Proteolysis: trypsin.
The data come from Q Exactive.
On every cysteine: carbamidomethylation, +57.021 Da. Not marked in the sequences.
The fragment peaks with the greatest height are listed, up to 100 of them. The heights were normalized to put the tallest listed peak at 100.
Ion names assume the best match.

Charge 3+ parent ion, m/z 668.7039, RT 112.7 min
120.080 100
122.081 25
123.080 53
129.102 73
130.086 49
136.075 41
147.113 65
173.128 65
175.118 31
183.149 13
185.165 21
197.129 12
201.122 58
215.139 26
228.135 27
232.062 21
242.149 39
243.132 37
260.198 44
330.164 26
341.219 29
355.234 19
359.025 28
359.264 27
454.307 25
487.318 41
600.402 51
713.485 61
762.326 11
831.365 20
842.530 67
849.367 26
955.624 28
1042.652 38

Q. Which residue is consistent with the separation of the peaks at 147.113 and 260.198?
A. Gap of 113.085 observed, consistent with residue mass 113.084 for leucine or isoleucine (L/I).

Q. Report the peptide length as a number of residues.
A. 18 amino acid residues.

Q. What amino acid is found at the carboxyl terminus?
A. K, lysine.

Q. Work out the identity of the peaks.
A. 147.113 y1 +K, 260.198 y2 +I, 359.264 y3 +V, 487.318 y4 +Q, 600.402 y5 +L, 713.485 y6 +I, 842.530 y7 +E, 955.624 y8 +L, 1042.652 y9 +S, 849.367 b8, 129.102 y1-H2O, 130.086 y1-NH3, 831.365 b8-H2O, 173.128 int(SL-CO), 201.122 int(SL), 215.139 int(LE-CO), 228.135 int(QV), 242.149 int(LQ), 243.132 int(LE), 330.164 int(SLE), 341.219 int(LQV), 355.234 int(ILQ), 120.080 F immonium

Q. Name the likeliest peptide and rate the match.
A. ANKEFGDSLSLEILQVIK, probability 0.99

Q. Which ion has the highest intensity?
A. Ion F immonium is the peak at m/z 120.080: the immonium ion of phenylalanine.